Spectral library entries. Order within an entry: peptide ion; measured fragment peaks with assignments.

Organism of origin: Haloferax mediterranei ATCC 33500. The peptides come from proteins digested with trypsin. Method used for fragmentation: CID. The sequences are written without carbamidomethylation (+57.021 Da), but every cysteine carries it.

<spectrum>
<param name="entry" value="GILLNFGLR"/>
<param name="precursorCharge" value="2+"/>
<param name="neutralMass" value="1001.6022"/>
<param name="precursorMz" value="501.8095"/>
<mz>70.0633 72.0790 74.0519 84.0443 86.0954 102.0888 112.0851 143.1164 155.0793 171.1110 178.0979 183.1116 199.1767 201.1221 227.1773 284.1949 288.2061 341.2086 341.6754 345.2234 369.2928 397.2727 406.1339 416.7505 454.7518 482.2379 484.2841 486.9144 489.6778 492.2919 537.2418 548.7454 578.7238 606.3320 630.8105 639.3112 719.4191 816.9171 832.5029 833.5188</mz>
<i>9.4 9.1 10.1 7.7 100.0 12.0 7.3 42.3 10.4 38.7 10.2 9.3 14.7 10.7 13.4 42.3 10.4 7.2 7.6 7.7 9.7 11.0 8.5 16.7 10.6 15.4 10.8 8.4 9.2 11.3 22.9 8.3 9.2 63.8 11.7 7.6 22.4 9.0 13.6 8.4</i>
<label>"" "" "" "" "Imm-L/I" "" "Imm-R-NH3" "a2" "" "b2" "" "" "" "" "" "b3" "y2" "" "" "y3" "" "" "" "y7++" "" "" "" "" "" "y4" "" "" "" "y5" "" "" "y6" "" "y7" ""</label>
</spectrum>
P(correct): 0.99

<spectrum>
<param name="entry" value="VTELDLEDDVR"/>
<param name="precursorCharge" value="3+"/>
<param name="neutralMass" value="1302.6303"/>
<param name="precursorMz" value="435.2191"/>
<mz>72.0796 84.0433 86.0959 87.1006 88.0371 102.0542 116.0692 131.0991 136.0753 175.1175 182.0782 183.0860 195.1112 197.1259 201.1219 230.0057 258.1640 274.1874 288.9196 308.1383 330.1670 344.1801 373.6896 376.0910 382.1672 389.2111 397.6850 425.6928 425.7571 443.1751 489.6827 504.2416 546.7271 558.2774 559.7277 572.2962 631.3129 633.2756 648.9582 671.3494</mz>
<i>48.0 9.3 100.0 13.9 8.9 12.8 10.1 7.7 9.4 18.3 10.7 9.0 15.1 12.0 11.5 8.4 10.4 33.5 7.8 6.9 8.4 9.8 8.8 8.9 6.7 11.5 10.9 11.2 7.3 8.5 9.6 45.4 10.1 22.8 12.0 16.8 8.2 12.6 9.6 13.4</i>
<label>"Imm-V" "Imm-E-H2O" "Imm-L/I" "Imm-L/I isotope" "" "Imm-E" "" "" "" "y1" "" "" "y3++" "" "b2" "" "" "y2" "" "y5-H2O++" "b3" "TEL internal" "y6++" "" "" "y3" "" "" "" "" "" "y4" "" "b5" "" "" "" "y5" "" "b6"</label>
</spectrum>
P(correct): 0.99